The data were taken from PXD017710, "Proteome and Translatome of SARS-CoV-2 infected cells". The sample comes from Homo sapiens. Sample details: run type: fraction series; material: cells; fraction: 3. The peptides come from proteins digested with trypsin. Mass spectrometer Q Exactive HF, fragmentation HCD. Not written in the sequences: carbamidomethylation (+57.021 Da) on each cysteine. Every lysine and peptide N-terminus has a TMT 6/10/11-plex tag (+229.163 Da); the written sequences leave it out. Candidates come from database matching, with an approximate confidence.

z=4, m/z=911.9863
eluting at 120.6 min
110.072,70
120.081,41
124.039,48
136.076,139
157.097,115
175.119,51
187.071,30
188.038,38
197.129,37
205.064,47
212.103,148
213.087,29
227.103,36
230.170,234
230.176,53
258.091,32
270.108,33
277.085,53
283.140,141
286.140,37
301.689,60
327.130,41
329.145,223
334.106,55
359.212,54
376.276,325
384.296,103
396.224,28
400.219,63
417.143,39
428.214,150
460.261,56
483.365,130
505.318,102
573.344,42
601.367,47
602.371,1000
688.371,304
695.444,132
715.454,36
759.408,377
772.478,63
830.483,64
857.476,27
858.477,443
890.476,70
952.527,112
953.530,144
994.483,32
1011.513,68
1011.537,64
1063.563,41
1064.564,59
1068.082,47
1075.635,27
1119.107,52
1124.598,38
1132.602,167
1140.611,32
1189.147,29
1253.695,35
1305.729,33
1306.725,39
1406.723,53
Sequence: ETIDAVPNAIPGRTDIELEIYGM(+15.99)EGIPEK
Match confidence: 0.99
Elemental formula: C155[13C]8H264N36[15N]2O53S; Calculated mass: 3643.9061 Da; Intensity explained: 67%; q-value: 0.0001; From protein: BUB3-interacting and GLEBS motif-containing protein ZNF207 (ZNF207, O43670); Residues: 60-88; Observed mass: 3643.916 Da; Residues the ladder does not order: P7-A9, P11-D15, I16-E17, Y21-E24
Ion assignments:
- 136.08: immonium Y
- 187.07: int. DA
- 197.13: int. VP
- 205.06: int. GM(+15.99)
- 212.10: int. PN
- 227.10: int. PE
- 230.17: whole tag
- 277.09: int. M(+15.99)E
- 283.14: int. PNA
- 286.14: int. DAV
- 301.69: y3++
- 334.11: int. GM(+15.99)E
- 359.21: b1
- 376.28: y1
- 396.22: int. PNAI
- 460.26: b2
- 505.32: y2
- 573.34: b3
- 602.37: y3
- 688.37: b4
- 715.45: y4
- 759.41: b5
- 772.48: y5
- 830.48: a6
- 858.48: b6
- 890.48: b15++
- 1011.54: b17++
- 1068.08: b18++
- 1132.60: b19++
- 1140.61: b9
- 1189.15: b20++
- 1253.70: b10